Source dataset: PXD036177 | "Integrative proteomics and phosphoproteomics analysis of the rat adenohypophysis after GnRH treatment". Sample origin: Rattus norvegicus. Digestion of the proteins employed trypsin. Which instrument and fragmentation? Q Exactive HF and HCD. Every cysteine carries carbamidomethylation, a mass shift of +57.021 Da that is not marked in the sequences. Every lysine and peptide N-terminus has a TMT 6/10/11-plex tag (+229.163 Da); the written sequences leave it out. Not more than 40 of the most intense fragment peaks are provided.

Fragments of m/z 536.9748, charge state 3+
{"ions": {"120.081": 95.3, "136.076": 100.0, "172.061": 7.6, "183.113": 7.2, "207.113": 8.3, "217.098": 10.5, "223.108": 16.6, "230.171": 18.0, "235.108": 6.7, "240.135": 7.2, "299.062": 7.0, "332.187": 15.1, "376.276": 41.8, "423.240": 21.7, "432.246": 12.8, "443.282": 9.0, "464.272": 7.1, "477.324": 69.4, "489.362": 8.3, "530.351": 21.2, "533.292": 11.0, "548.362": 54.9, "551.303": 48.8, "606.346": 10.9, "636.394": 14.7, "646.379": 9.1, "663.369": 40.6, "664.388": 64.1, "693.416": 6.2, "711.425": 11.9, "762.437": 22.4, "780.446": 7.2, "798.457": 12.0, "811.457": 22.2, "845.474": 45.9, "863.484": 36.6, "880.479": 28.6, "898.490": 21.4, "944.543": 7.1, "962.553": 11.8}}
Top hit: SFSIFSYATK
Est. probability: 99%
Elemental formula: C71[13C]8H119N13[15N]2O20
Theoretical neutral mass: 1607.8965 Da
Explained intensity: 71%
Backbone bonds with an ion: 8 of 9
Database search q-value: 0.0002
Protein's organism: Rattus norvegicus
Observed mass: 1607.903 Da
Residues the ladder does not order: S1-F2
Peak identities:
mz,ion
120.081,immonium F
136.076,immonium Y
207.113,internal FS-CO
217.098,internal FS-H2O
230.171,cleaved tag
235.108,internal FS
376.276,y1
464.272,b2
477.324,y2
530.351,y3-H2O
533.292,b3-H2O
548.362,y3
551.303,b3
636.394,a4
646.379,b4-H2O
664.388,b4
693.416,y4-H2O
711.425,y4
780.446,y5-H2O
798.457,y5
811.457,b5
880.479,b6-H2O
898.490,b6